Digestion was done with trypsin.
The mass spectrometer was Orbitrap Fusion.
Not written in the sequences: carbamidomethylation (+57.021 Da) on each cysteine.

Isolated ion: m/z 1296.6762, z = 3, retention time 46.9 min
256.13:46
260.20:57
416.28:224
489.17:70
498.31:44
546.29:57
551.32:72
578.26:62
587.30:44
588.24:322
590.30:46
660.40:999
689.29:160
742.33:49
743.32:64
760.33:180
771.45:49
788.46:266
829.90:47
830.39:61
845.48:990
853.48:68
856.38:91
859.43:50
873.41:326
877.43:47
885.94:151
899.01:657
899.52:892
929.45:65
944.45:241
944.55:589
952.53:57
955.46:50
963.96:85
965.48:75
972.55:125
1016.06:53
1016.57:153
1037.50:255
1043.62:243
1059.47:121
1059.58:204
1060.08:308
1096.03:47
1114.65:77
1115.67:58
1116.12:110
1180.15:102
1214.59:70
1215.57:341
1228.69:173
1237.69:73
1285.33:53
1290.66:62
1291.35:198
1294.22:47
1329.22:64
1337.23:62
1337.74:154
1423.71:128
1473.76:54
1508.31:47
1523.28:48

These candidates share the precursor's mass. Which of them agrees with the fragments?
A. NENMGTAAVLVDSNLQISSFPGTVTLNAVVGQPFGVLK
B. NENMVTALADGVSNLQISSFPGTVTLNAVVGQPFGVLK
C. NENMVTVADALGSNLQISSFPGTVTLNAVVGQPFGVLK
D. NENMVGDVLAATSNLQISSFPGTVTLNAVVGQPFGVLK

Option B, NENMVTALADGVSNLQISSFPGTVTLNAVVGQPFGVLK. Ion matches (b and y): 19 for A, 26 for B, 21 for C and 20 for D.

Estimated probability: 0.99
Fragment matches: 660.40 -> y6, 845.48 -> y8, 899.52 -> y18++ 13C, 899.01 -> y18++, 944.55 -> y9, 1215.57 -> b12, 873.41 -> b8, 588.24 -> b5, 1060.08 -> y21++ 13C, 788.46 -> y7, 1043.62 -> y10, 944.45 -> b9, 416.28 -> y4, 1059.58 -> y21++, 760.33 -> b7, 1228.69 -> y12, 689.29 -> b6, 1337.74 -> y26++ 13C, 972.55 -> y19++, 1059.47 -> b10, 1116.12 -> y22++, 1180.15 -> y23++, 856.38 -> b8-NH3, 1114.65 -> y11, 489.17 -> b4, 1290.66 -> prec-H2O+++, 1337.23 -> y26++, 260.20 -> y2, 1016.06 -> y20++, 771.45 -> y15++, 1508.31 -> y30++, 256.13 -> int PGT